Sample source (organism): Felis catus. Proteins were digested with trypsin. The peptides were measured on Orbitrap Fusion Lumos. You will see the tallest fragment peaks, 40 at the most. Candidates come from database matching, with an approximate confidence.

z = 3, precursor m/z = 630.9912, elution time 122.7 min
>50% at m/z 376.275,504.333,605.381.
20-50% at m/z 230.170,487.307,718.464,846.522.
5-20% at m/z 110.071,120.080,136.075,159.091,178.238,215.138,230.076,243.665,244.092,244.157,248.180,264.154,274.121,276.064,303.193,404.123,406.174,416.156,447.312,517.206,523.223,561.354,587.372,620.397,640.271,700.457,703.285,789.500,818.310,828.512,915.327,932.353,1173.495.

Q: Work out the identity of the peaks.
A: 376.275 = y1, 504.333 = y2, 605.381 = y3, 303.193 = y3^2, 718.464 = y4, 789.500 = y5, 846.522 = y6, 274.121 = b2, 517.206 = b4, 703.285 = b5, 818.310 = b6, 932.353 = b7, 1173.495 = b10, 487.307 = y2-NH3, 244.157 = y2-NH3^2, 587.372 = y3-H2O, 700.457 = y4-H2O, 828.512 = y6-H2O, 915.327 = b7-NH3, 215.138 = int LT, 230.076 = int DN, 244.092 = int DQ, 276.064 = int C[Carbamidomethyl]D, 404.123 = int C[Carbamidomethyl]DQ, 416.156 = int WDN, 159.091 = Imm-W, 230.170 = intact tag

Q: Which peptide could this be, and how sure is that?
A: IC[Carbamidomethyl]DQWDNLGALTQK[TMT6plex]
Certainty: 99%